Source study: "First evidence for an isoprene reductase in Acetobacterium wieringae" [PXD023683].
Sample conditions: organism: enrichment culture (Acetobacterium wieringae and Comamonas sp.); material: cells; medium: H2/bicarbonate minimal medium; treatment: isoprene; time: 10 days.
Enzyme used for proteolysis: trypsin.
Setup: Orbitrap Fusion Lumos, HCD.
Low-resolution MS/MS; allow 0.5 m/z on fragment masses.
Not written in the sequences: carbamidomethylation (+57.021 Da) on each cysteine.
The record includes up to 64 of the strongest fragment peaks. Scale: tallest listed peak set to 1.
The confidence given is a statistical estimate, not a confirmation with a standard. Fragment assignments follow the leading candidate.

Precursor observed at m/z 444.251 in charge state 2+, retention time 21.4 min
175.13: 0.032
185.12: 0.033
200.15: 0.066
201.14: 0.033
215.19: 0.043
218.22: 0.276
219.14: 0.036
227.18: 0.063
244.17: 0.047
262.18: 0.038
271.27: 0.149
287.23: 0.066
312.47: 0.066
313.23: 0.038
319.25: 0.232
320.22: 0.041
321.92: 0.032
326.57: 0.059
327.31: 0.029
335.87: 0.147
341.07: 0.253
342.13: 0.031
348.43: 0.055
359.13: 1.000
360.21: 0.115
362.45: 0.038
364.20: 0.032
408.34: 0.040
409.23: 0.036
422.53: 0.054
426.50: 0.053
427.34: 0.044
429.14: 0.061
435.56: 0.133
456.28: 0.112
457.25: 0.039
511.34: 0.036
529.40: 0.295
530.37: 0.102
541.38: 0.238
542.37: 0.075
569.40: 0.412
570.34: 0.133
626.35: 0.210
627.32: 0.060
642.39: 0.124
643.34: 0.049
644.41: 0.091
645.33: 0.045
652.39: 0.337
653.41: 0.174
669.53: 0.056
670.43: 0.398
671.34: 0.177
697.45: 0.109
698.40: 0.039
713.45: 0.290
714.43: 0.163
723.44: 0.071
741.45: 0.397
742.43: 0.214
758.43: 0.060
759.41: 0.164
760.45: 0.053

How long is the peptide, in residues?
8 residues in total.

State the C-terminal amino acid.
K = lysine.

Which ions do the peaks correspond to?
200.15 = y2-H2O+, 218.22 = y2+, 227.18 = b2-NH3+, 244.17 = b2+, 319.25 = y3+, 335.87 = b6++, 359.13 = b3+, 360.21 = b3+ isotope, 435.56 = parent-H2O++, 456.28 = b4+, 457.25 = b4+ isotope, 511.34 = y5-H2O+, 529.40 = y5+, 530.37 = y5+ isotope, 541.38 = a5+, 569.40 = b5+, 570.34 = b5+ isotope, 642.39 = a6+, 644.41 = y6+, 645.33 = y6+ isotope, 652.39 = b6-H2O+, 670.43 = b6+, 671.34 = b6+ isotope, 713.45 = a7+, 723.44 = b7-H2O+, 741.45 = b7+, 742.43 = b7+ isotope

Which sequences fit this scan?
SRDPITAK
Probability: 98%

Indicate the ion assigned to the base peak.
The ion b3+ gives the peak at m/z 359.13; it corresponds to the first 3 residues (SRD), charge 1+.

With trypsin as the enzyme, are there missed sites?
Yes; the enzyme missed 1, after R2.

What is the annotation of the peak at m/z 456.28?
The signal at m/z 456.28 corresponds to b4+, namely the first 4 residues (SRDP), charge 1+.